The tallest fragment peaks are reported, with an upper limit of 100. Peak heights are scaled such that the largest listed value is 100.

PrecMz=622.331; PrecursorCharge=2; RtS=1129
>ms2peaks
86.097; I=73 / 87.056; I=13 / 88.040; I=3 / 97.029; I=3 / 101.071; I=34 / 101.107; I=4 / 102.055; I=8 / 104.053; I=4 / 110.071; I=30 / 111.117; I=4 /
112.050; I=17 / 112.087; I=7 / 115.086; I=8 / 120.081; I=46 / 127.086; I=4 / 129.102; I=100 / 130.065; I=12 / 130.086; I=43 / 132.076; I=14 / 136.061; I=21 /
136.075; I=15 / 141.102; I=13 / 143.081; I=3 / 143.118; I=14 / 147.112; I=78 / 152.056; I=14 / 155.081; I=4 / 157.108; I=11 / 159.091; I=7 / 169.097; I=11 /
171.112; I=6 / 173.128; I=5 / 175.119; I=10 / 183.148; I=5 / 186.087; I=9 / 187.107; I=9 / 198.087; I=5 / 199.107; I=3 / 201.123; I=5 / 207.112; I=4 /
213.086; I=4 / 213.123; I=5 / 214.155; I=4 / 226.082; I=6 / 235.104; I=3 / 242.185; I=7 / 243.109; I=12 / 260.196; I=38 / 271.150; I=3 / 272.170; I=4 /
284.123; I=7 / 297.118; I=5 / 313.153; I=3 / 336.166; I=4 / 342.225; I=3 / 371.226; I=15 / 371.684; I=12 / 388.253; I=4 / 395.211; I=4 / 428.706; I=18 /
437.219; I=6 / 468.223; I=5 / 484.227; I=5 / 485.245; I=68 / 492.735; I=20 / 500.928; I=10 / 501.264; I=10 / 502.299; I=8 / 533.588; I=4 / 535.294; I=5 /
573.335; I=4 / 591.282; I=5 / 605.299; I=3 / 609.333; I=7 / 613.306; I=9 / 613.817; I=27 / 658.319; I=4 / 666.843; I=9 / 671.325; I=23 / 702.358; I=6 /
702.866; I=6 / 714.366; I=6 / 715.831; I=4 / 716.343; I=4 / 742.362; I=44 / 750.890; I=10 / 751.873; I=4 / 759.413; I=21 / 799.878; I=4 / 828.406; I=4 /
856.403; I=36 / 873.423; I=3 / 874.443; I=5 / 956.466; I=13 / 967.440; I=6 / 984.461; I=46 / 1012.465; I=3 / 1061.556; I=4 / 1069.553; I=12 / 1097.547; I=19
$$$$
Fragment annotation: 147.112 [y1] | 260.196 [y2] | 388.253 [y3] | 502.299 [y4] | 573.335 [y5] | 759.413 [y6] | 874.443 [y7] | 271.150 [b2] | 485.245 [b4] | 671.325 [b5] | 336.166 [b5^2+] | 742.362 [b6] | 371.684 [b6^2+] | 856.403 [b7] | 428.706 [b7^2+] | 984.461 [b8] | 492.735 [b8^2+] | 1097.547 [b9] | 129.102 [y1-18] | 130.086 [y1-17] | 242.185 [y2-18] | 371.226 [y3-17] | 468.223 [b4-17] | 967.440 [b8-17] | 484.227 [b8-17^2+] | 342.225 [a3] | 714.366 [a6] | 828.406 [a7] | 956.466 [a8] | 1069.553 [a9] | 613.817 [precursor-17^2+] | 186.087 [internal-AN] | 243.109 [internal-NQ] | 86.097 [immonium L/I] | 87.056 [immonium N] | 88.040 [immonium D] | 101.071 [immonium Q] | 101.107 [immonium K] | 112.087 [immonium R-17] | 159.091 [immonium W]
Best match: RNVDWANQLK (confident)
Mods: none | Chemical formula: C54H86N18O16 | Share of listed intensity explained: 64% | Backbone bonds with an ion: 8 of 9 | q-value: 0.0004 | From protein: TraB superfamily protein (CCNA_02312, A0A0H3CA42) | Location: 248-257 | Measured neutral mass: 1242.647 Da | Residues the ladder does not order: R1-N2

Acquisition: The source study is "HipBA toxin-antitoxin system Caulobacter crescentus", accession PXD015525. The sample analysed here came from Caulobacter vibrioides NA1000. Cells lysed by pressure disruption, TCA/acetone protein precipitation, Lys-C/trypsin digestion, SCX fractionation, Fe-IMAC phosphopeptide enrichment; nano-LC C18 reversed phase, Q Exactive data-dependent MS/MS, positive mode. Sample details: strain: NA1000; material: cells; genotype: wild type; time: exponential phase; medium: PYE; extract: SCX fraction, IMAC phosphopeptide enrichment. The protease here was trypsin. Spectra were recorded on Q Exactive using HCD fragmentation.